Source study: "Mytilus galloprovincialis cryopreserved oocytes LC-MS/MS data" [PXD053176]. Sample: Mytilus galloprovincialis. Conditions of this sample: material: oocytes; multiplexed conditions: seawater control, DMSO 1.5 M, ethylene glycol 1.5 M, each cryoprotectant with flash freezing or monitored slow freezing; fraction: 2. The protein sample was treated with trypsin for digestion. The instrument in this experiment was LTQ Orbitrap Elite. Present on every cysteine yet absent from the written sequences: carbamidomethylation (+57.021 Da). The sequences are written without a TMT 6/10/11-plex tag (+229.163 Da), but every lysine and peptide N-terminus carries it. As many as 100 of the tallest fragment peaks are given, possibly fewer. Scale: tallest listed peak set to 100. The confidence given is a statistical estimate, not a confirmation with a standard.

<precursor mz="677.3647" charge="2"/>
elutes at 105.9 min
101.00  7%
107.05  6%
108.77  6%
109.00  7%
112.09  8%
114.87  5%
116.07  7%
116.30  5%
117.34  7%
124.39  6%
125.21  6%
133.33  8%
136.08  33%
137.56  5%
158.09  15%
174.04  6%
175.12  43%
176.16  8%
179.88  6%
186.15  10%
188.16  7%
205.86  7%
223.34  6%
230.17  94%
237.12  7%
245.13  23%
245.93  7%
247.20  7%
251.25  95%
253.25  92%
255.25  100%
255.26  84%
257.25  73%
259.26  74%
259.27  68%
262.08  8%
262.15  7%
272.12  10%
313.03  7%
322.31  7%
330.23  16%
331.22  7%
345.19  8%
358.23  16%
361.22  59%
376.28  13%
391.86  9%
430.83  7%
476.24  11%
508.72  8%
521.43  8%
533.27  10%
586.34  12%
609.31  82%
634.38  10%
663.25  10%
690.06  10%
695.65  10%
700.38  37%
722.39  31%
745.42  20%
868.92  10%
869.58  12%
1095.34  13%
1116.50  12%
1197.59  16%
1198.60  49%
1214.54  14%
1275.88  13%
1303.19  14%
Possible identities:
1) TYDLVGDVSR (prob. 0.99)
Elemental formula: C56[13C]4H97N14[15N]O20 | Theoretical neutral mass: 1352.7139 Da | Intensity explained: 30% | Bonds covered: 8 of 9 | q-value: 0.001 | Neutral mass: 1352.715 Da | Order not shown by the fragments: Y2-D3
Fragment annotation: 175.12 -> y1, 262.15 -> y2, 361.22 -> y3, 476.24 -> y4, 533.27 -> y5, 745.42 -> y7, 331.22 -> b1, 609.31 -> b3, 722.39 -> b4, 158.09 -> y1-NH3, 245.13 -> y2-NH3, 272.12 -> int. VGD, 112.09 -> R-NH3 immonium, 136.08 -> Y immonium, 230.17 -> whole tag